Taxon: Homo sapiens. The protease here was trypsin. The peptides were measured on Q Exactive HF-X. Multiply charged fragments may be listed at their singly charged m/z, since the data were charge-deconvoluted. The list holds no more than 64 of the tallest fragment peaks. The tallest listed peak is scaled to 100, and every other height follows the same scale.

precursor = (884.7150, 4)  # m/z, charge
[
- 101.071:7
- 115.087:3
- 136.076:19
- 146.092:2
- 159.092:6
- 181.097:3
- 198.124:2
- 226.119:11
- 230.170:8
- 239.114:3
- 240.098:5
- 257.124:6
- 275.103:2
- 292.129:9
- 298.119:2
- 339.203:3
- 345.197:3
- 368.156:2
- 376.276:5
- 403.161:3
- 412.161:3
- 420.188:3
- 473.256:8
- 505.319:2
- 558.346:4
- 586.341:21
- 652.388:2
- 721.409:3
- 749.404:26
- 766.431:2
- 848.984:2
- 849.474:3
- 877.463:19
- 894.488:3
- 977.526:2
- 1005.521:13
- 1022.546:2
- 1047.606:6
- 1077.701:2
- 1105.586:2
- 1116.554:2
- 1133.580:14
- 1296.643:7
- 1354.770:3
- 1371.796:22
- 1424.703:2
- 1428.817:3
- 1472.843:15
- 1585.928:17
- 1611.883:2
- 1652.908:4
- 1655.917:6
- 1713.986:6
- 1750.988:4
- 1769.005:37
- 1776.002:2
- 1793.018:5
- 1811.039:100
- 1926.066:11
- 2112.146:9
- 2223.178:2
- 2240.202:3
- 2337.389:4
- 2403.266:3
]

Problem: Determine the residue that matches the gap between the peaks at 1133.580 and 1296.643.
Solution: Taking the difference yields 163.063, in agreement with tyrosine (Y), residue mass 163.063.

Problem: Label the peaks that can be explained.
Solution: y1+ +K[TMT6plex] 376.276, y2+ +E 505.319, y3+ +F 652.388, y7+ 1047.606, y10+ +PAR 1371.796, y11+ +T 1472.843, y12+ +L 1585.928, y13+ +Q 1713.986, y14+ +P 1811.039, y15+ +D 1926.066, y16+ +W 2112.146, y17+ +Q 2240.202, y18+ +Y 2403.266, b1+ +[TMT6plex]-D 345.197, b2+ +Q 473.256, b3+ +L 586.341, b4+ +Y 749.404, b5+ +Q 877.463, b6+ +Q 1005.521, b7+ +Q 1133.580, b8+ +Y 1296.643, b9+ +Q 1424.703, y10-NH3+ 1354.770, y13-NH3++ 848.984, y14-H2O+ 1793.018, y17-NH3+ 2223.178, b7-NH3+ 1116.554, a3+ 558.346, a4+ 721.409, a6+ 977.526, a7+ 1105.586, internal-PQ-CO 198.124, internal-PQ 226.119, internal-QQ 257.124, internal-YQ 292.129, internal-PQL 339.203, internal-YQQ 420.188, immonium Q 101.071, immonium Y 136.076, immonium W 159.092, intact tag 230.170

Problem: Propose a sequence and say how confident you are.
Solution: [TMT6plex]-DQLYQQQYQWDPQLTPARPQGLFEK[TMT6plex]
Conf.: almost certain

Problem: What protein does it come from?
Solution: Protein FAM83H (FAM83H, Q6ZRV2), residues 451 to 475.